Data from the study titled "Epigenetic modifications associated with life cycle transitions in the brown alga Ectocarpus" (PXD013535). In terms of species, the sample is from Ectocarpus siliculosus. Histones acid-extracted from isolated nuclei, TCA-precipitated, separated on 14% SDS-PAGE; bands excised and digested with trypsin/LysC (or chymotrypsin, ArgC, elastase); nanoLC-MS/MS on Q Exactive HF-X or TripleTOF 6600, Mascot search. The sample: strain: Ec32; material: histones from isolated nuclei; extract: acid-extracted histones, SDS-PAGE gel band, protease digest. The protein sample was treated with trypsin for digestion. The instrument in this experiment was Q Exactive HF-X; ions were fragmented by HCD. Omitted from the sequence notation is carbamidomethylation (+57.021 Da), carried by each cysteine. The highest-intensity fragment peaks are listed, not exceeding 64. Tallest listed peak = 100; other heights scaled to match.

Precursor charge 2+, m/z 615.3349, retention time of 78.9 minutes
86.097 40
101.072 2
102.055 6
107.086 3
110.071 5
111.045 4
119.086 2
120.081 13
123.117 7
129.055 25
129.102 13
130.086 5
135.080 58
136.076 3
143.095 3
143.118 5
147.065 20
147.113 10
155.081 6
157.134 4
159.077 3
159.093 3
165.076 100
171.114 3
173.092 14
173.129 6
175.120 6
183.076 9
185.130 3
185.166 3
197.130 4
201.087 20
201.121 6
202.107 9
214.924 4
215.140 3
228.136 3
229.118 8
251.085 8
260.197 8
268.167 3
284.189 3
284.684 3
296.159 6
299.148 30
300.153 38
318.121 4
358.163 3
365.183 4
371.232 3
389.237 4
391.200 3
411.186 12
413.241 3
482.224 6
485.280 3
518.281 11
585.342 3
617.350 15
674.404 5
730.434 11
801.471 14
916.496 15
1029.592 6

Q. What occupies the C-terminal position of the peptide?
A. Lysine (K).

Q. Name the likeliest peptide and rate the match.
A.
* EALDALVEELK [0.99]

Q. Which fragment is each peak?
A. Imm-L/I = 86.097; internal ALD = 300.153; b2 = 201.087; y8 = 916.496; y5 = 617.350; a2 = 173.092; y7 = 801.471; y1-H2O = 129.102; b4-H2O = 411.186; y4 = 518.281; y6 = 730.434; y1 = 147.113; b2-H2O = 183.076; y2 = 260.197; b5-H2O = 482.224; b3-H2O = 296.159; a1 = 102.055; y1-NH3 = 130.086; y3 = 389.237; internal LDAL = 413.241; y3-H2O = 371.232; internal VEE = 358.163